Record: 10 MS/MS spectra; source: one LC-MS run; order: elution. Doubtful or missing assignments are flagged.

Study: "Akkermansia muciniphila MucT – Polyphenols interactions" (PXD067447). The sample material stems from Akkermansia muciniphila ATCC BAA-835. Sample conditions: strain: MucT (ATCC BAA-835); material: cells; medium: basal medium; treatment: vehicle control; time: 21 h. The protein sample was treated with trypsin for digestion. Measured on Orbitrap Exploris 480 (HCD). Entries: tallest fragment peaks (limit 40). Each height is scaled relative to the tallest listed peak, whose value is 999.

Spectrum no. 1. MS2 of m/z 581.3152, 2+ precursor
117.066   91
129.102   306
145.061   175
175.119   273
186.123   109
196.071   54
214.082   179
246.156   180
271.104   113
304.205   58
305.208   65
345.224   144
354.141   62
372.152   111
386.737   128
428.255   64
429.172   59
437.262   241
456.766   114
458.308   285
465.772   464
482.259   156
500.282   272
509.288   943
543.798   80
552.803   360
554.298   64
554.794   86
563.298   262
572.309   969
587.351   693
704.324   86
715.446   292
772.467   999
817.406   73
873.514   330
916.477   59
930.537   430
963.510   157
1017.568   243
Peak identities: y1 +R (175.119), y2 +A (246.156), y3 +V (345.224), y4 +L (458.308), y5 +E (587.351), y6 +K (715.446), y7 +G (772.467), y7^2 (386.737), y8 +T (873.514), y8^2 (437.262), y9 +G (930.537), y9^2 (465.772), y10 +S (1017.568), y10^2 (509.288), y11^2 +S (552.803), b2 +GS (145.061), b8 (704.324), b9 +L (817.406), b10 +V (916.477), y8-H2O^2 (428.255), y9-H2O^2 (456.766), y10-H2O^2 (500.282), y11-H2O^2 (543.798), b3-H2O (214.082), b4-H2O (271.104), b5-H2O (372.152), b6-H2O (429.172), a2 (117.066), parent-H2O^2 (572.309), GK internal (186.123)
Candidate: GSSGTGKELVAR
Estimated probability: 0.99
Also possible: none close

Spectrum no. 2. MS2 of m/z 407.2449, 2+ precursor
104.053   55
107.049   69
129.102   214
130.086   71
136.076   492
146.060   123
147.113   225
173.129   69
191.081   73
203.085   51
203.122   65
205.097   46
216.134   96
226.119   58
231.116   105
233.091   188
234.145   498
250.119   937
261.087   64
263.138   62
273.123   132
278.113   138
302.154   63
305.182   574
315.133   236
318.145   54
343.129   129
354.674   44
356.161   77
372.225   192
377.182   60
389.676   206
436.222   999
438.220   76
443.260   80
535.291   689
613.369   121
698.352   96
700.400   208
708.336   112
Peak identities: y1 +K (147.113), y3 +PQ (372.225), y4 +A (443.260), y6 +GI (613.369), y7 +S (700.400), y1-H2O (129.102), y1-NH3 (130.086), a2 (173.129)
Candidate: LSGIAPQK
Estimated probability: 0.90
Also possible: none close
Probable second peptide in the scan: NYVMASK, charge 2, m/z 406.70; its peaks: y2 (234.145), b2 (278.113), y3 (305.182), b3 (377.182), y4 (436.222), y5 (535.291), y6 (698.352)

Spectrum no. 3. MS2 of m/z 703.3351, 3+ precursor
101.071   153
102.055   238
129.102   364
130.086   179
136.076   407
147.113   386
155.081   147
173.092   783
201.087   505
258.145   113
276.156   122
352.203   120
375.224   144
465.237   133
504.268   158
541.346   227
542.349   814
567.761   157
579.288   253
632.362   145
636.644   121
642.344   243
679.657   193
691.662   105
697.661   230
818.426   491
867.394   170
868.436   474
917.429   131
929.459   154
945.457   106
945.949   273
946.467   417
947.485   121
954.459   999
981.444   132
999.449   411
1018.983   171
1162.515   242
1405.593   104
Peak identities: y1 +K (147.113), y2 +E (276.156), y3 +V (375.224), y4 +E (504.268), y5 +K (632.362), y6^2 +A (352.203), y7 +D (818.426), y15^2 (868.436), y17^2 +GD (954.459), y17^3 (636.644), y18^2 +E (1018.983), y18^3 (679.657), b2 +AE (201.087), b10 (999.449), b11 +Y (1162.515), b13 +QD (1405.593), b16^2 +AKE (867.394), b18^2 +VE (981.444), y1-H2O (129.102), y1-NH3 (130.086), y2-H2O (258.145), y8-NH3 (929.459), y8-NH3^2 (465.237), y16-NH3^2 (917.429), y17-H2O^2 (945.457), y17-NH3^2 (945.949), a2 (173.092), parent-NH3^3 (697.661), imm(Q) (101.071), imm(E) (102.055), imm(Y) (136.076)
Candidate: AEGDLRENGGYQDAKEVEK
Estimated probability: 0.99
Also possible: none close

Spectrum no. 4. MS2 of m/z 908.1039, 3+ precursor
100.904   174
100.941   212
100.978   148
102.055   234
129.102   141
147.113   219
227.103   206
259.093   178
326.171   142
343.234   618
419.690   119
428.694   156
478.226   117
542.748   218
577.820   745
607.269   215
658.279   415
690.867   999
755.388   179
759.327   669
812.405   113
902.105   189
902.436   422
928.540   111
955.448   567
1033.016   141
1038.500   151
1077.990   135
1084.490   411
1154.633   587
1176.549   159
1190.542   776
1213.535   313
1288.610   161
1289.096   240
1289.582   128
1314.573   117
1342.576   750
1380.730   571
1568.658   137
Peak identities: y1 +K (147.113), y3 +PV (343.234), y8 (928.540), y10 +PE (1154.633), y10^2 (577.820), y12 +PE (1380.730), y12^2 (690.867), y13^2 +E (755.388), y18^2 (1033.016), b5 (658.279), b6 +T (759.327), b7^2 +P (428.694), b8 +V (955.448), b8^2 (478.226), b9 +E (1084.490), b9^2 (542.748), b10 +E (1213.535), b10^2 (607.269), b11 +E (1342.576), b13 +PE (1568.658), b18^2 (1077.990), b20^2 +PQ (1190.542), b22^2 +PV (1288.610), y1-H2O (129.102), b7-H2O^2 (419.690), a11 (1314.573), parent-H2O^3 (902.105), parent-NH3^3 (902.436), EP internal (227.103), EE internal (259.093), PVE internal (326.171), imm(E) (102.055)
Candidate: RQEEDTPVEEEPEPEGRFPQPVK
Estimated probability: 0.99
Also possible: none close

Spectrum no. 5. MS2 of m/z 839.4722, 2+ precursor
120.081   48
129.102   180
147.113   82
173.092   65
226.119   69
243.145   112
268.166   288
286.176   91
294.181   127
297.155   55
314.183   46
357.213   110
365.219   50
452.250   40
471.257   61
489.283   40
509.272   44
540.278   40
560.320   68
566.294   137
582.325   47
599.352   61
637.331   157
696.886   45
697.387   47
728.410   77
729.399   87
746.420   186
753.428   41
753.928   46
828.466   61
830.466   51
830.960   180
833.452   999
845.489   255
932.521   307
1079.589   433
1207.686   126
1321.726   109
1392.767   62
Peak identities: y1 +K (147.113), y2 +F (294.181), y3 +A (365.219), y4 +S (452.250), y5 +G (509.272), y6 +G (566.294), y7 +A (637.331), y9 +PV (833.452), y10 +V (932.521), y11 +F (1079.589), y12 +K (1207.686), y13 +N (1321.726), y14 +A (1392.767), y14^2 (696.886), y15^2 +I (753.428), b2 +AT (173.092), b3 +I (286.176), b4 +A (357.213), b5 +N (471.257), b6 +K (599.352), b7 +F (746.420), b8 +V (845.489), y1-H2O (129.102), b3-H2O (268.166), b6-NH3 (582.325), b7-H2O (728.410), b7-NH3 (729.399), b8-NH3 (828.466), parent-H2O^2 (830.466), parent-NH3^2 (830.960), NK internal (243.145), ANK internal (314.183), NKFV internal (489.283), imm(F) (120.081), y14^2 iso1 (697.387), y15^2 iso1 (753.928)
Candidate: ATIANKFVPVAGGSAFK
Estimated probability: 0.99
Also possible: none close

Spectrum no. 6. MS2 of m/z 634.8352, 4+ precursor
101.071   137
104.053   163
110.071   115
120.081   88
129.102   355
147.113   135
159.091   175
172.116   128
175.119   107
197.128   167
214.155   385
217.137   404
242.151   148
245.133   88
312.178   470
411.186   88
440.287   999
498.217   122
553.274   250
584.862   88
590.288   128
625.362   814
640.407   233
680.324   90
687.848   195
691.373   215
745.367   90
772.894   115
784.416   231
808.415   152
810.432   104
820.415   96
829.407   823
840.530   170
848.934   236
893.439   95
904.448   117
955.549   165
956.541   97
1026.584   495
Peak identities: y1 +R (175.119), y2 +H (312.178), y11^2 (691.373), y12^2 +W (784.416), y13^2 +E (848.934), y20^3 (808.415), y14-NH3^2 (904.448), imm(Q) (101.071), imm(M) (104.053), imm(H) (110.071), imm(W) (159.091)
Candidate: IGKEGNLQEWMIDRIPKTDHR
Estimated probability: 0.90
Also possible: none close
Probable second peptide in the scan: QIADSLSIPPVK, charge 2, m/z 634.37; its peaks: y1 (147.113), b2 (242.151), y4 (440.287), y6 (640.407), y9 (955.549), y10 (1026.584)

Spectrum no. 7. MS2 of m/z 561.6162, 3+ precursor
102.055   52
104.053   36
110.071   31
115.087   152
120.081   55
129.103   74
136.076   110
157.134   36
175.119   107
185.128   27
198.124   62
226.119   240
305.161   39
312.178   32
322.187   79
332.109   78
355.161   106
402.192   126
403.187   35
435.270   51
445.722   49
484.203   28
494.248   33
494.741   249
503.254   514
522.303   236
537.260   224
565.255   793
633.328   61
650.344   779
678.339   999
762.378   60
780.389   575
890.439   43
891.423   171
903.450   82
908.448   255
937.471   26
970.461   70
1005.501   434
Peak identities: y1 +R (175.119), y2 +F (322.187), y3 +I (435.270), y4 +S (522.303), y6 +EE (780.389), y7 +Q (908.448), y8 +P (1005.501), y8^2 (503.254), b4 (402.192), b5 +Y (565.255), b6 +L (678.339), b8 +PQ (903.450), y2-NH3 (305.161), y6-H2O (762.378), y7-H2O (890.439), y7-NH3 (891.423), y7-H2O^2 (445.722), y8-H2O^2 (494.248), y8-NH3^2 (494.741), a5 (537.260), a6 (650.344), PQ-CO internal (198.124), PQ internal (226.119), PQE internal (355.161), PQEE internal (484.203), imm(E) (102.055), imm(M) (104.053), imm(F) (120.081), imm(Y) (136.076)
Candidate: RGMGYLPQEESIFR
Estimated probability: 0.99
Also possible: none close

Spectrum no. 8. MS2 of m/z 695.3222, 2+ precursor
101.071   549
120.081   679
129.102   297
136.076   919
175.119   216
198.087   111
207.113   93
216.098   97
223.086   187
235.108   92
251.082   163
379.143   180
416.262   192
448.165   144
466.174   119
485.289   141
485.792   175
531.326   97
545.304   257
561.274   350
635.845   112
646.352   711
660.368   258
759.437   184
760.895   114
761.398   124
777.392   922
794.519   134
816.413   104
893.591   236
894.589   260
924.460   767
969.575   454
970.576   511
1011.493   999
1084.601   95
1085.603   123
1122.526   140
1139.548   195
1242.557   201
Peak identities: y1 +R (175.119), y3 +LQ (416.262), y4 +E (545.304), y5 +T (646.352), y6 +M (777.392), y7 +F (924.460), y8 +S (1011.493), y9 +Q (1139.548), y10 +C (1242.557), b2 +FC (251.082), b3 +Q (379.143), b4 +S (466.174), y9-NH3 (1122.526), y9-H2O^2 (561.274), b4-H2O (448.165), QS-H2O internal (198.087), SF-CO internal (207.113), QS internal (216.098), SF internal (235.108), imm(Q) (101.071), imm(F) (120.081)
Candidate: FCQSFMTELQR
Estimated probability: 0.99
Also possible: none close
Probable second peptide in the scan: APIKLITGVYAQSYGQDPLVEEVRK, charge 4, m/z 694.38; its peaks: y4 (531.326), y5 (660.368), y6 (759.437), b8 (794.519), y8 (969.575), y9 (1084.601)

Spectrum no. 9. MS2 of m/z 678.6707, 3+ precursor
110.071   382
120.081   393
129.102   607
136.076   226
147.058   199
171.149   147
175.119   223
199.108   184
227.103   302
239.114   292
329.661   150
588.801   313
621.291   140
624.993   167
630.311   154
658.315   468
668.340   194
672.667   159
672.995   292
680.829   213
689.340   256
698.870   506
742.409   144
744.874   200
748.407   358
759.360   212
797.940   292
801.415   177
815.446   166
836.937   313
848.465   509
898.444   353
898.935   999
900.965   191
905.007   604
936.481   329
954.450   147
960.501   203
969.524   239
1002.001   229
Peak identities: y1 +R (175.119), y6 (658.315), y6^2 (329.661), y7 +T (759.360), y12^2 (630.311), y12-H2O^2 (621.291), parent-H2O^3 (672.667), parent-NH3^3 (672.995), imm(F) (120.081), imm(Y) (136.076)
Candidate: AGGLDVVYPAGFQTPEDAAR
Estimated probability: 0.60
Also possible: none close

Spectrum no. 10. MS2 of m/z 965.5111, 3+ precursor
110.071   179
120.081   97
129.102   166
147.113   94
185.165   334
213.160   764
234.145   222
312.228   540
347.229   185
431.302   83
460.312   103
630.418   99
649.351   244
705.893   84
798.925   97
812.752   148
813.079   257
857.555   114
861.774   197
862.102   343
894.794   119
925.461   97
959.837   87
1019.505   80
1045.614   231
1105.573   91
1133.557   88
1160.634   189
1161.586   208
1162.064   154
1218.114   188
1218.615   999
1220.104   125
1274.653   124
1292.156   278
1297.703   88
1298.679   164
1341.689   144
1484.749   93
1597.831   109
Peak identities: y1 +K (147.113), y2 +S (234.145), y3 +L (347.229), y4 +I (460.312), y6 +GL (630.418), y9 +GGI (857.555), y11 +GM (1045.614), y12 +D (1160.634), y13 +H (1297.703), y13^2 (649.351), y14^2 +I (705.893), y16^2 +GE (798.925), y22^2 (1105.573), y24^2 +PE (1218.615), y25^2 +F (1292.156), y25^3 (861.774), y26^2 +V (1341.689), y26^3 (894.794), b2 +VL (213.160), b3 +V (312.228), b12 (1298.679), b14 +GE (1484.749), b15 +I (1597.831), b17^2 +HD (925.461), b19^2 +GM (1019.505), b24^2 (1218.114), b25^2 +I (1274.653), y1-H2O (129.102), y23-NH3^2 (1161.586), a2 (185.165), parent-NH3^3 (959.837), imm(H) (110.071), imm(F) (120.081), y25^3 iso1 (862.102)
Candidate: VLVFPEGSRTPDGEIHDGMGGIGLILSK
Estimated probability: 0.99
Also possible: none close